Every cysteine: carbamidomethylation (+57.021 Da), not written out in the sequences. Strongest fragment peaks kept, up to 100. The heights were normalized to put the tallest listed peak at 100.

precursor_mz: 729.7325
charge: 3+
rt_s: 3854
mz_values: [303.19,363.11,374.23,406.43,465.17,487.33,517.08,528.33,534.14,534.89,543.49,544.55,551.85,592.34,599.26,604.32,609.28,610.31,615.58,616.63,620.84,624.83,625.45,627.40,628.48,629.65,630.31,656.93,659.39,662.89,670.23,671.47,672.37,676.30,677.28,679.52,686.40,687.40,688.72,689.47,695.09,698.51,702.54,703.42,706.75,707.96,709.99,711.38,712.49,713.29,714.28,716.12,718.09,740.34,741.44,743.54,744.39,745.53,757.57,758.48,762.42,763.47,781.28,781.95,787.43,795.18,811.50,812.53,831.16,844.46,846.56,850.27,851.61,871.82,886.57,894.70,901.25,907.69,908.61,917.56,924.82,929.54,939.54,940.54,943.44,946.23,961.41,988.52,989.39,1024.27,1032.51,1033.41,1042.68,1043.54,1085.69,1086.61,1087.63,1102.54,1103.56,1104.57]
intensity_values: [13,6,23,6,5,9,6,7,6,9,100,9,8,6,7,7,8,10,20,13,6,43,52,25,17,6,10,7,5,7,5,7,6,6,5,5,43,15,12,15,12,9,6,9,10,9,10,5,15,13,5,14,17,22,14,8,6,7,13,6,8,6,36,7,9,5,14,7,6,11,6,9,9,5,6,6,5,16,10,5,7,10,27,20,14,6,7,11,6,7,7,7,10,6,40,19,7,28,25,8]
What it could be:
- SALQQVIAQYPGSSAAQLAQR, 0.99
Elemental formula: C94H155N29O31; Backbone bonds with an ion: 12 of 20; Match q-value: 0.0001; Neutral mass: 2186.176 Da; Order not fixed by the main ion series: S1-Q5, I7-A8, G12-S13, A16-Q17, Q20-R21
Fragment assignments:
- 303.19: y2
- 374.23: y3
- 487.33: y4
- 528.33: b5
- 543.49: y11^2
- 551.85: b10^2
- 610.31: b6-17
- 624.83: y12^2
- 627.40: b6
- 686.40: y6
- 687.40: y6+i
- 712.49: a7
- 740.34: b7 or y7-17
- 757.57: y7
- 758.48: y7+i
- 781.28: y15^2
- 811.50: b8
- 812.53: b8+i
- 844.46: y8
- 907.69: b18^2
- 939.54: b9
- 940.54: b9+i
- 988.52: y10
- 989.39: y10+i
- 1085.69: y11
- 1086.61: y11+i
- 1102.54: b10

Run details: Sample conditions: organism: Azotobacter chroococcum; strain: NCIMB 8003; material: cells. Digestion enzyme: trypsin. Fragmentation by CID; spectra measured on Orbitrap Fusion. Fragments were measured at unit resolution, so match them within 0.5 m/z.